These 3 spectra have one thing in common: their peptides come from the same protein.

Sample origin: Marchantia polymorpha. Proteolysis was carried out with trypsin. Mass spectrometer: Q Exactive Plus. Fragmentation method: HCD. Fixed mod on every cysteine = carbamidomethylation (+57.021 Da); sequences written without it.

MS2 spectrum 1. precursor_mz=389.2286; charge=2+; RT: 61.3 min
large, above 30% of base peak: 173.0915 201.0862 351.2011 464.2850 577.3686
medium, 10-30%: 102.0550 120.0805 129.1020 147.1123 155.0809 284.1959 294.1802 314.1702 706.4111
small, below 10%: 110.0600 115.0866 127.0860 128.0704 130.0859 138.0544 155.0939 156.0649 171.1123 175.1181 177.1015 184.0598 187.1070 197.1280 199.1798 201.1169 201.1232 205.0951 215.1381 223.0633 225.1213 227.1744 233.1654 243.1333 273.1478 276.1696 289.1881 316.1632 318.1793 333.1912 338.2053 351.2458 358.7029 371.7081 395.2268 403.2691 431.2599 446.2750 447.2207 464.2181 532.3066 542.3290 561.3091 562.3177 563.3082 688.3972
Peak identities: 147.11 -> y1, 294.18 -> y2, 351.20 -> y3, 464.29 -> y4, 577.37 -> y5, 289.19 -> y5²⁺, 706.41 -> y6, 201.09 -> b2, 314.17 -> b3, 129.10 -> y1-H2O, 130.09 -> y1-NH3, 276.17 -> y2-H2O, 333.19 -> y3-H2O, 446.28 -> y4-H2O, 688.40 -> y6-H2O, 173.09 -> a2, 171.11 -> int LG, 177.10 -> int GF-CO, 199.18 -> int LL-CO, 205.10 -> int GF, 215.14 -> int EL-CO, 225.12 -> int EL-H2O, 227.17 -> int LL, 243.13 -> int EL, 284.20 -> int LLG, 318.18 -> int LGF, 102.06 -> imm(E), 120.08 -> imm(F)
Matches:
1. AELLGFK	0.99

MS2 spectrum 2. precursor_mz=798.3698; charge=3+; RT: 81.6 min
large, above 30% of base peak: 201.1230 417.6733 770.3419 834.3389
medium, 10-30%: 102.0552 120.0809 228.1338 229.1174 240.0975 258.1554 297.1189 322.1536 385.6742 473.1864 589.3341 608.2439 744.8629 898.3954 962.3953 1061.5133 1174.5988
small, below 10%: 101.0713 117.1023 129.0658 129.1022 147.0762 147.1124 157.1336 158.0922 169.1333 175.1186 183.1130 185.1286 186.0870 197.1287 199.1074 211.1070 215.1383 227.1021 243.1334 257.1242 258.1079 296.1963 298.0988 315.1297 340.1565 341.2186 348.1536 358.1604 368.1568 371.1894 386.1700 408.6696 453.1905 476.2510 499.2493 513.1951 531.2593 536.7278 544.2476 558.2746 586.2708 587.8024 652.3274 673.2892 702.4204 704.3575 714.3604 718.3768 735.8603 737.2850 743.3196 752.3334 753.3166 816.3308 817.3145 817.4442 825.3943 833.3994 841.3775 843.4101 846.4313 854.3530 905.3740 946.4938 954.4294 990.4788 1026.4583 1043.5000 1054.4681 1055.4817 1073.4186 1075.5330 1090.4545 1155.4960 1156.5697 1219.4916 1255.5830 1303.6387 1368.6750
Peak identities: 175.12 -> y1, 322.15 -> y2, 608.24 -> y5, 737.29 -> y6, 834.34 -> y7, 417.67 -> y7²⁺, 905.37 -> y8, 453.19 -> y8²⁺, 962.40 -> y9, 1090.45 -> y10, 1219.49 -> y11, 229.12 -> b2, 358.16 -> b3, 473.19 -> b4, 586.27 -> b5, 714.36 -> b6, 843.41 -> b7, 990.48 -> b8, 1061.51 -> b9, 531.26 -> b9²⁺, 1174.60 -> b10, 587.80 -> b10²⁺, 1303.64 -> b11, 652.33 -> b11²⁺, 744.86 -> b13²⁺, 158.09 -> y1-NH3, 258.16 -> y2-CH4SO, 544.25 -> y5-CH4SO, 673.29 -> y6-CH4SO, 770.34 -> y7-CH4SO, 816.33 -> y7-H2O, 817.31 -> y7-NH3, 385.67 -> y7-CH4SO²⁺, 408.67 -> y7-H2O²⁺, 841.38 -> y8-CH4SO, 898.40 -> y9-CH4SO, 1026.46 -> y10-CH4SO, 536.73 -> y10-H2O²⁺, 1155.50 -> y11-CH4SO, 211.11 -> b2-H2O, 825.39 -> b7-H2O, 1043.50 -> b9-H2O, 735.86 -> b13-H2O²⁺, 201.12 -> a2, 558.27 -> a5, 129.07 -> int GA, 157.13 -> int AI-CO, 185.13 -> int AI, 186.09 -> int QG, 199.11 -> int PE-CO, 215.14 -> int LE-CO, 227.10 -> int PE, 240.10 -> int EQ-H2O, 243.13 -> int LE, 257.12 -> int QGA, 258.11 -> int EQ, 297.12 -> int EQG-H2O, 315.13 -> int EQG, 348.15 -> int EFA, 371.19 -> int IEQ, 476.25 -> int KEFA, 513.20 -> int PEGND, 101.07 -> imm(Q), 102.06 -> imm(E), 120.08 -> imm(F)
Matches:
1. DLEDLKEFAIEQGAPEGNDM[Oxidation]R	0.99

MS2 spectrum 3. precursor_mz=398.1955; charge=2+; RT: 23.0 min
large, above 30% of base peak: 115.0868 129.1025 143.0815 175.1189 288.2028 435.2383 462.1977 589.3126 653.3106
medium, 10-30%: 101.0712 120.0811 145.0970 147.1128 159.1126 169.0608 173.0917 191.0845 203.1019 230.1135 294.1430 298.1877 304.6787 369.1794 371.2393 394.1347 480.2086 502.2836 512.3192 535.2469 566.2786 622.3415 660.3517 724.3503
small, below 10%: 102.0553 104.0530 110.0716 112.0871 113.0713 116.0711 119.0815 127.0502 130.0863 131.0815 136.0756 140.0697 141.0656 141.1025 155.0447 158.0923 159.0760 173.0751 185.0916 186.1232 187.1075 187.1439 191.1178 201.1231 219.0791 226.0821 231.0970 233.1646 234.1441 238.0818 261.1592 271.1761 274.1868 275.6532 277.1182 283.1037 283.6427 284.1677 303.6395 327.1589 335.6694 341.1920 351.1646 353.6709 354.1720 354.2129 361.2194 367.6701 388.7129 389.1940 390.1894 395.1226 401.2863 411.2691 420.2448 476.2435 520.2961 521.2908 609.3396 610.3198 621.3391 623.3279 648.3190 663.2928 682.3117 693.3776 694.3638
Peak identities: 175.12 -> y1, 288.20 -> y2, 435.24 -> y3, 566.28 -> y4, 283.64 -> y4²⁺, 653.31 -> y5, 327.16 -> y5²⁺, 724.35 -> y6, 143.08 -> b2, 230.11 -> b3, 158.09 -> y1-NH3, 271.18 -> y2-NH3, 371.24 -> y3-CH4SO, 502.28 -> y4-CH4SO, 589.31 -> y5-CH4SO, 660.35 -> y6-CH4SO, 353.67 -> y6-H2O²⁺, 115.09 -> a2, 389.19 -> prec-H2O²⁺, 131.08 -> int AS-CO, 141.07 -> int AS-H2O, 159.08 -> int AS, 191.08 -> int SM-CO, 219.08 -> int SM, 104.05 -> imm(M), 112.09 -> imm(R-NH3)
Matches:
1. AASMM[Oxidation]LR	0.98

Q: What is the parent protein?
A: oligopeptidase A (AXG93_4079s1310, A0A176VT97).

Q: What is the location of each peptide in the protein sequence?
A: AELLGFK (396-402), DLEDLKEFAIEQGAPEGNDMR (437-457), AASMMLR (676-682).

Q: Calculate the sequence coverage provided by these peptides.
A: 35 of its 820 residues (4%).